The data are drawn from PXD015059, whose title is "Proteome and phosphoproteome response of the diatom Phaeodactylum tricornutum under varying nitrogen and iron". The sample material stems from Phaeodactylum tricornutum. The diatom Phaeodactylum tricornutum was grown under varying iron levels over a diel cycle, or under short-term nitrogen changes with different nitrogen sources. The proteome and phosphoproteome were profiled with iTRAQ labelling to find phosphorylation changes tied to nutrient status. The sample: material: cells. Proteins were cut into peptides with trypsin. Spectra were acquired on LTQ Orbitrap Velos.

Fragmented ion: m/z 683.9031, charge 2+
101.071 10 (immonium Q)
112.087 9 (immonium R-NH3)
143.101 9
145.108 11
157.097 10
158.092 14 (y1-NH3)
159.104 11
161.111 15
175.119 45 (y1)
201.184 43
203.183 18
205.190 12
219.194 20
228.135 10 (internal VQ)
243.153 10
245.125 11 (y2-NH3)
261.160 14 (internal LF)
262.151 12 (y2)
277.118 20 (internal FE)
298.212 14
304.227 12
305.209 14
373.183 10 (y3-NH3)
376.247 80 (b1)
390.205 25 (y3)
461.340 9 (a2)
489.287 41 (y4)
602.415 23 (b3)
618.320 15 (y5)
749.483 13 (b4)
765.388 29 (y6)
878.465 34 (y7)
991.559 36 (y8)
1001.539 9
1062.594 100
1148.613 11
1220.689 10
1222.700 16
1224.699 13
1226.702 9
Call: [iTRAQ8plex]-AILFEVQSR
Confidence in the match: firm, 99%
Not ruled out: nothing close
Modifications: an iTRAQ 8-plex tag on the N-terminus; Calculated monoisotopic mass: 1365.7923 Da; Precursor mass error: -0.5 ppm; Explained intensity: 56%; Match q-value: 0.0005; Protein match: Coatomer subunit alpha (PHATRDRAFT_21929, B7G4Z7); Location: 495-503; Species: Phaeodactylum tricornutum; Measured neutral mass: 1365.792 Da